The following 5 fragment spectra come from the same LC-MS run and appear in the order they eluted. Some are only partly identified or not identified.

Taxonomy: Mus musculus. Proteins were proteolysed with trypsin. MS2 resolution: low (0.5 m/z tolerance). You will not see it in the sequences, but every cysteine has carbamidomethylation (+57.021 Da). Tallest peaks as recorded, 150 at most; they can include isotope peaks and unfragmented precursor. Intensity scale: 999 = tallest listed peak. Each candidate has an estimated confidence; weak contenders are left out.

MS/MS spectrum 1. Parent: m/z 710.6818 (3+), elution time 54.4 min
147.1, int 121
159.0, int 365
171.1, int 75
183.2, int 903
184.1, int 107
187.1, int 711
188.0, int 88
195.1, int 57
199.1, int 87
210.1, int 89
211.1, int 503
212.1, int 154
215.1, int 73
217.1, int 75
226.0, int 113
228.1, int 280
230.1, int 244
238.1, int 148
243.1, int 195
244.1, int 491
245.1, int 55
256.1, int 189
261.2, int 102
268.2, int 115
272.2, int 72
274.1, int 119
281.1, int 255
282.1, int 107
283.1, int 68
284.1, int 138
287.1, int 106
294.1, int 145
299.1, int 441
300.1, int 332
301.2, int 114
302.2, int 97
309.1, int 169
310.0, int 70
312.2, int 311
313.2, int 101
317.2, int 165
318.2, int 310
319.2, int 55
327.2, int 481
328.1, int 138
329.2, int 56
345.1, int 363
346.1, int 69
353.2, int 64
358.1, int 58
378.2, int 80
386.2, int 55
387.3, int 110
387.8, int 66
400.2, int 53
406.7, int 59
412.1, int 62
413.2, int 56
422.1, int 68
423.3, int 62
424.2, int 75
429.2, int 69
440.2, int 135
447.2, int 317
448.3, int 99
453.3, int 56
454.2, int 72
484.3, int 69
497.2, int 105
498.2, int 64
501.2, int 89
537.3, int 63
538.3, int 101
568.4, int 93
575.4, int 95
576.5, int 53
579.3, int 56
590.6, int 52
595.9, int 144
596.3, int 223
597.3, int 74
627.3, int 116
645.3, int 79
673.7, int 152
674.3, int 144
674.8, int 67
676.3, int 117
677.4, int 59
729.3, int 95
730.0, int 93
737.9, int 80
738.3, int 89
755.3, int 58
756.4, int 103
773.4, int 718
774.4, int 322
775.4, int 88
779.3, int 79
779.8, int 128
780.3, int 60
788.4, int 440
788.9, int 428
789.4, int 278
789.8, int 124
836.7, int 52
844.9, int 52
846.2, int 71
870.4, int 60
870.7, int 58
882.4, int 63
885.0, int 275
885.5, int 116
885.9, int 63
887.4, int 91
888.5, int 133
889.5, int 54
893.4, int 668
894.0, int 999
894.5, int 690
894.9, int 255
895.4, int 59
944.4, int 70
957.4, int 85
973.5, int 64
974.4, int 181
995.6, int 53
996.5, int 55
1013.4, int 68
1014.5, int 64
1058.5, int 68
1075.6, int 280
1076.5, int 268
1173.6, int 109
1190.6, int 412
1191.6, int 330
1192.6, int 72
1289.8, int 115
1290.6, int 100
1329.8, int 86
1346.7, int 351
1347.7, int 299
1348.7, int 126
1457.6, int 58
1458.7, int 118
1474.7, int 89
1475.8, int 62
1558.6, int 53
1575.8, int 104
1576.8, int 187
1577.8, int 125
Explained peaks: y1 +K = 147.1, y2 +N = 261.2, y3 +G = 318.2, y4 +E = 447.2, y5 +K = 575.4, y6 +T = 676.3, y7 +P = 773.4, y7++ = 387.3, y8 +N = 887.4, y9 +S = 974.4, y10 +T = 1075.6, y11 +D = 1190.6, y11++ = 595.9, y12 +V = 1289.8, y12++ = 645.3, y13 +G = 1346.7, y13++ = 673.7, y14 +Q = 1474.7, y14++ = 737.9, y15 +T = 1575.8, y15++ = 788.4, y16++ +I = 844.9, y17++ +P = 893.4, b2 +AN[Deamidated] = 187.1, b3 +G = 244.1, b4 +T = 345.1, y4-H2O = 429.2, y7-H2O = 755.3, y9-NH3 = 957.4, y10-NH3 = 1058.5, y11-NH3 = 1173.6, b4-H2O = 327.2, b5-H2O = 424.2, b6-H2O = 537.3, a2 = 159.0, y10++ or b6-NH3 = 538.3, y7-NH3 or a8 = 756.4, y4 isotope = 448.3, y6 isotope = 677.4, y7 isotope = 774.4, y11 isotope = 1191.6, y12 isotope = 1290.6, y13 isotope = 1347.7, y14 isotope = 1475.8
Top candidate: AN[Deamidated]GTPITQGVDTSNPTKEGNK
Est. probability: 99%
Formula: C87H144N26O36
Precursor mass error: -0.0 ppm
Precursor neutral mass: 2129.024 Da
Residues the ladder does not order: A1-N2

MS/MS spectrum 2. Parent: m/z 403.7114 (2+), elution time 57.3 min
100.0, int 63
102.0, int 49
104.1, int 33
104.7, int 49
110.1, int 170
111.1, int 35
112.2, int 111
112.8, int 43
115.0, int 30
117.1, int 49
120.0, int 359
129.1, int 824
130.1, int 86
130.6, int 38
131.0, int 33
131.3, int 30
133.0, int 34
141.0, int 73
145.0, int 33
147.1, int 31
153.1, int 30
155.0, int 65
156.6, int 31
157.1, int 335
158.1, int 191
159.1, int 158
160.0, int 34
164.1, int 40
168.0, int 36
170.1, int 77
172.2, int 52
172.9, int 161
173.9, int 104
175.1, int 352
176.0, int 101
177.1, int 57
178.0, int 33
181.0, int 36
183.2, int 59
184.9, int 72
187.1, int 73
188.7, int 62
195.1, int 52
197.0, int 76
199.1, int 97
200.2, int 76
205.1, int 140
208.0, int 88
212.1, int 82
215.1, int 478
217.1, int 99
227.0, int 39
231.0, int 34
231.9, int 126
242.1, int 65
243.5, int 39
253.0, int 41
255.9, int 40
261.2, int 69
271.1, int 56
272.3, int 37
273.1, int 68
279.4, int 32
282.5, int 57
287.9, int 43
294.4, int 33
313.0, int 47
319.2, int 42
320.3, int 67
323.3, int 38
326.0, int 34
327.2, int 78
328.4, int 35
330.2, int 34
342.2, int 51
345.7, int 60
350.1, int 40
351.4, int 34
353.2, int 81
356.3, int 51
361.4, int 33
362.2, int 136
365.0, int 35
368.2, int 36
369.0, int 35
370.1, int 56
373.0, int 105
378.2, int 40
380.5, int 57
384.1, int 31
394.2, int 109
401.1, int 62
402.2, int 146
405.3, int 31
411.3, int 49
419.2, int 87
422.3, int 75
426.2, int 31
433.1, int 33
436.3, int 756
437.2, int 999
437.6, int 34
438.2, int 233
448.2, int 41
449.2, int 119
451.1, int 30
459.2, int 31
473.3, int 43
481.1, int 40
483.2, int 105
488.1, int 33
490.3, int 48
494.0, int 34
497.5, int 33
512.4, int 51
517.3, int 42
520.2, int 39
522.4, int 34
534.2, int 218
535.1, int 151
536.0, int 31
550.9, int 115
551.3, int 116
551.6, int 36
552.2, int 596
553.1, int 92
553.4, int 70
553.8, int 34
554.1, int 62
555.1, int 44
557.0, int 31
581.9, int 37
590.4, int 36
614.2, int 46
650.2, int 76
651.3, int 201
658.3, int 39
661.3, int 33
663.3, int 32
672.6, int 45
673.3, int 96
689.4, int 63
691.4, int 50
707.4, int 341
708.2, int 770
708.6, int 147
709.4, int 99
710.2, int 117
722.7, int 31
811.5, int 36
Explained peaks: y1 +R = 175.1, y4 +GFG = 436.3, y5 +N[Deamidated] = 551.3, y7 +GV = 707.4, b2 +VG = 157.1, y2-NH3 = 215.1, y3-NH3 = 362.2, y4-NH3 = 419.2, b4-H2O = 353.2, a2 = 129.1, F immonium = 120.0
Top candidate: VGVN[Deamidated]GFGR
Est. probability: 90%
Formula: C35H55N11O11
Precursor mass error: -0.0 ppm
Precursor neutral mass: 805.408 Da
Residues the ladder does not order: G5-G7

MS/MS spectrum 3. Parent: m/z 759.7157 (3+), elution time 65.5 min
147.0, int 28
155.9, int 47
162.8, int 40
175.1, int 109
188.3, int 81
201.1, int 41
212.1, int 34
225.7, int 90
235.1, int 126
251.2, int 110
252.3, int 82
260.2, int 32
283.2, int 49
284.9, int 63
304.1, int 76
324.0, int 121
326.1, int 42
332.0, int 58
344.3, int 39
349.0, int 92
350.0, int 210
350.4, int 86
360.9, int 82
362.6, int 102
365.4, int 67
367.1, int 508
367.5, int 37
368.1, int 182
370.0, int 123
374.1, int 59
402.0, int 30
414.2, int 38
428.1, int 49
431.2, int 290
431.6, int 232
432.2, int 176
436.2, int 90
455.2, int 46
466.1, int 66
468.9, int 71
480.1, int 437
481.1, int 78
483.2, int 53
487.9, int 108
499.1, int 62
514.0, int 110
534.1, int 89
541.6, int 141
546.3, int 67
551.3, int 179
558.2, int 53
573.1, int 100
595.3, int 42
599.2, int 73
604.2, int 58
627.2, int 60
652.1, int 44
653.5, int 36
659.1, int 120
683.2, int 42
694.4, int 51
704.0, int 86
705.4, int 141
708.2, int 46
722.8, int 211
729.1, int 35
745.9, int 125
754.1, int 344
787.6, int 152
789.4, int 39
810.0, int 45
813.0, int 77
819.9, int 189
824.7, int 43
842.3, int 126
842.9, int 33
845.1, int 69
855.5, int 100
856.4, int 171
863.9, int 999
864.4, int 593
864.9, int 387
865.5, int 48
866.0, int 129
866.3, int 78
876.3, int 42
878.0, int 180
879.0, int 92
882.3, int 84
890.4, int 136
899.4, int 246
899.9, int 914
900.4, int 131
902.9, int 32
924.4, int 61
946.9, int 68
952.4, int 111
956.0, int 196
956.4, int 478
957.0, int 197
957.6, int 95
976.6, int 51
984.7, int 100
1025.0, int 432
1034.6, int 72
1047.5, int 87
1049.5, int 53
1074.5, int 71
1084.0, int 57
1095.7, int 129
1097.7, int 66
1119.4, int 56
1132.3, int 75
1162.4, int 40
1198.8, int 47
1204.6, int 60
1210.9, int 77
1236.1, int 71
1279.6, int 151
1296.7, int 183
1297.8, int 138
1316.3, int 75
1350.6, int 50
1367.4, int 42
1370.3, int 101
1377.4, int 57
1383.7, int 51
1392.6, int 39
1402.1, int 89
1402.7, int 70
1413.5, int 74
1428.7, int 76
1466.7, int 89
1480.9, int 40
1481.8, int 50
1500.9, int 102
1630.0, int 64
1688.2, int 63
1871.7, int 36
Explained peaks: y1 +R = 175.1, y4 +QGA = 431.2, y5 +N[Deamidated] = 546.3, y13++ = 722.8, y16++ +PGQ = 863.9, y17++ +A = 899.9, y18++ +L = 956.4, y19++ +H = 1025.0, b3 +DNH = 367.1, b4 +L = 480.1, b5 +A = 551.3, b7 +PG = 705.4, b16++ = 866.3, y17-H2O++ = 890.4, b2-H2O = 212.1, b3-H2O = 349.0, b5-NH3 = 534.1, y12++ or b18+++ = 659.1, precursor-H2O+++ = 754.1, b4 isotope = 481.1
Top candidate: DNHLAPGQQTTLRIEGN[Deamidated]QGAR
Est. probability: 80%
Alternatives: DNHLAPGQQTTLRIEGNQ[Deamidated]GAR (10%)
The doubt is over which residue is modified.
Precursor neutral mass: 2276.125 Da

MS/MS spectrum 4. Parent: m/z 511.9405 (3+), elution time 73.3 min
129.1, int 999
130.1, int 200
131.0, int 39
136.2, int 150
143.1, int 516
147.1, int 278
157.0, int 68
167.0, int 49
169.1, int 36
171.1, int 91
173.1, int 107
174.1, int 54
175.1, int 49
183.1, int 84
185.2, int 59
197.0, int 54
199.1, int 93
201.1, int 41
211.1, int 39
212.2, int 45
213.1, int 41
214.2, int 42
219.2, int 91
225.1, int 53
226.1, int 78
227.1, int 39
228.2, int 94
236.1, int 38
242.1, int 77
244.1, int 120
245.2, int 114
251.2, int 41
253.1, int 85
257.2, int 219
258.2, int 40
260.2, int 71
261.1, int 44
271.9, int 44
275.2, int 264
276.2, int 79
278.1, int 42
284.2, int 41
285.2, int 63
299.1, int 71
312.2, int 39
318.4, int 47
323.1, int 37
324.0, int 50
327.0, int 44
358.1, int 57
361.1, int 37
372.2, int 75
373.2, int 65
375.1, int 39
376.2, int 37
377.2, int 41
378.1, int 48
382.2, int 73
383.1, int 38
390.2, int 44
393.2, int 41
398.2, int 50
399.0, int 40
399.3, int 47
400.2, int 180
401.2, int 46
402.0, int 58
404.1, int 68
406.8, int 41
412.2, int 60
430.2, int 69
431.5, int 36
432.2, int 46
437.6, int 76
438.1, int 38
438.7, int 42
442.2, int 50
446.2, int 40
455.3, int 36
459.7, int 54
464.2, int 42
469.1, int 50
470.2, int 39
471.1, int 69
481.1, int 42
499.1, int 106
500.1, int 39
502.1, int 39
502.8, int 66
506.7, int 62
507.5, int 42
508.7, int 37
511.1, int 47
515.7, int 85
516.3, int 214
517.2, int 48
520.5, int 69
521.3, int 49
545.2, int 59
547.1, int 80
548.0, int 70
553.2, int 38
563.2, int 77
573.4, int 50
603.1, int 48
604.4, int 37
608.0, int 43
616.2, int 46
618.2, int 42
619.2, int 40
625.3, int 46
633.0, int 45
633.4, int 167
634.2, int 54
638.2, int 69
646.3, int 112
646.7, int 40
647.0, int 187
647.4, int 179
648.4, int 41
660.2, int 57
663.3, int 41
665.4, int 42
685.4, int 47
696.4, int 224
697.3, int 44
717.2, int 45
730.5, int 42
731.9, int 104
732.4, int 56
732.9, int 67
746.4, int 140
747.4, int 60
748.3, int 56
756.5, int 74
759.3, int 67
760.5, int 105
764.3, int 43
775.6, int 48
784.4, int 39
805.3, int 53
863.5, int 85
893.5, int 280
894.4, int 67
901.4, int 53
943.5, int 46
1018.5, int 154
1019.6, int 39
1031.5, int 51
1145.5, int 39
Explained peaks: y1 +K = 147.1, y2 +K = 275.2, y6 = 633.4, y7 +I = 746.4, y8 +F = 893.5, y9++ +H = 515.7, y11++ +FN[Deamidated] = 647.0, y12++ +V = 696.4, y13++ +A = 731.9, b2 +AA = 143.1, b3 +V = 242.1, b8 = 901.4, y1-H2O = 129.1, y2-H2O = 257.2, a3 = 214.2, y7 isotope = 747.4, y8 isotope = 894.4
Top candidate: AAVFN[Deamidated]HFISDGVKK
Est. probability: 80%
Precursor neutral mass: 1532.800 Da

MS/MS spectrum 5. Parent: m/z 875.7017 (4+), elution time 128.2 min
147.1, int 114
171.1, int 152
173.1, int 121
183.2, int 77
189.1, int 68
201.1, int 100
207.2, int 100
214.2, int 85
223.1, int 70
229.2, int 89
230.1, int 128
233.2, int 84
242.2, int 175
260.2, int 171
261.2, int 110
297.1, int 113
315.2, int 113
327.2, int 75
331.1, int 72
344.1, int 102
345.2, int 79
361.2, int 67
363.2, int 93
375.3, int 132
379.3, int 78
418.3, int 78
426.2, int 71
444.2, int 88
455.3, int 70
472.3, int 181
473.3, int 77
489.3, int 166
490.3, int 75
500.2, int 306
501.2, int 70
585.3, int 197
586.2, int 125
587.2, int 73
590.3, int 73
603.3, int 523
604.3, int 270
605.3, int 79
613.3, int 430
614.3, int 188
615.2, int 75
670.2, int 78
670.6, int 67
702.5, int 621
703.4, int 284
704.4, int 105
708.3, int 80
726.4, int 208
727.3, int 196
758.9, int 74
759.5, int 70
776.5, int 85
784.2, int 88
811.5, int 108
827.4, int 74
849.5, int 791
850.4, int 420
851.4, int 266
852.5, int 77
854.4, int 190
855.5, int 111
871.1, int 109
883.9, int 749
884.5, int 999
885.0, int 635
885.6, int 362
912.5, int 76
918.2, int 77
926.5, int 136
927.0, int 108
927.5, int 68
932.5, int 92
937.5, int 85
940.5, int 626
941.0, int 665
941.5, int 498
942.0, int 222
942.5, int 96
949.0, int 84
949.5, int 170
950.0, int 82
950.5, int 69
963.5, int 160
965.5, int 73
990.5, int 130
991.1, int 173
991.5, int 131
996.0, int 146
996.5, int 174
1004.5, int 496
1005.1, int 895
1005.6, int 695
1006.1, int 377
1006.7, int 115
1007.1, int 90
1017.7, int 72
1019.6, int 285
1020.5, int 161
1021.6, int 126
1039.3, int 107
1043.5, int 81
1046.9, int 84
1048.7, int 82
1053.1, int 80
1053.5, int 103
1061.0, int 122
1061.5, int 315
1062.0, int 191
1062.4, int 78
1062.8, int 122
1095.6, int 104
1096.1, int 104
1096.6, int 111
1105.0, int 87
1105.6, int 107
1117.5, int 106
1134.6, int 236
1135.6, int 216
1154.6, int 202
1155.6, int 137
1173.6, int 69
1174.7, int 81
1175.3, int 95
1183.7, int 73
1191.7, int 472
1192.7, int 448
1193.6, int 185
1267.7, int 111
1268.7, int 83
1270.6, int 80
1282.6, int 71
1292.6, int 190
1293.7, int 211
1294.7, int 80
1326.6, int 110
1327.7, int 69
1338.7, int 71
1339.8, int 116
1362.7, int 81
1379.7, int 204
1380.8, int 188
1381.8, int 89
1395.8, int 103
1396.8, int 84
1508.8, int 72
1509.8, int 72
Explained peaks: y1 +K = 147.1, y2 +L = 260.2, y3 +D = 375.3, y4 +N = 489.3, y5 +N = 603.3, y6 +V = 702.5, y7 +F = 849.5, y9 +GL = 1019.6, y10 +N[Deamidated] = 1134.6, y11 +G = 1191.7, y12 +T = 1292.6, y13 +S = 1379.7, b3 +SFQ = 363.2, b4 +H = 500.2, b5 +L = 613.3, b6 +L = 726.4, b7 +Q = 854.4, b11 = 1338.7, b15++ = 883.9, b16++ +L = 940.5, b17++ +Q = 1004.5, b18++ +L = 1061.5, b21++ +STG = 1183.7, y2-H2O = 242.2, y11-H2O = 1173.6, y13-NH3 = 1362.7, b6-H2O = 708.3, b8-H2O = 937.5, b19-H2O++ = 1095.6, a2 = 207.2, y4-NH3 or a4 = 472.3, y5-H2O or a5 = 585.3, y11-NH3 or b21-H2O++ = 1174.7, b4 isotope = 501.2, y5 isotope = 604.3, b5 isotope = 614.3, y6 isotope = 703.4, y7 isotope = 850.4, b7 isotope = 855.5, y9 isotope = 1020.5, y11 isotope = 1192.7, y13 isotope = 1380.8
Top candidate: SFQHLLQTLNRPDSELQLSTGN[Deamidated]GLFVNNDLK
Est. probability: 90%
Alternatives: SFQHLLQTLNRPDSELQLSTGNGLFVN[Deamidated]NDLK (5%)
The doubt is over which residue is modified.
Formula: C153H243N43O51
Precursor mass error: +1.0 ppm
Precursor neutral mass: 3498.778 Da
Residues the ladder does not order: S1-Q3, T8-R11, P12-E15, G23-L24